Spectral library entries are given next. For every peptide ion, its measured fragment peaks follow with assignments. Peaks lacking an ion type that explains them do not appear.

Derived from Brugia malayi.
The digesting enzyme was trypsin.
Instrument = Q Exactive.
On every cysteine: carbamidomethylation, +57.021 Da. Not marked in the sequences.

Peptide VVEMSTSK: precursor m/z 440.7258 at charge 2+
102.055,"8" E immonium
104.053,"3" M immonium
129.102,"28" y1-H2O+
130.086,"16" y1-NH3+
147.113,"20" y1+
171.149,"100" a2+
199.144,"30" b2+
203.102,"5" y4-NH3++
216.134,"8" y2-H2O+
234.145,"17" y2+
328.188,"5" b3+
335.191,"10" y3+
422.224,"22" y4+
553.264,"15" y5+
664.299,"14" y6-H2O+
682.307,"86" y6+
781.375,"23" y7+
P(correct): 0.99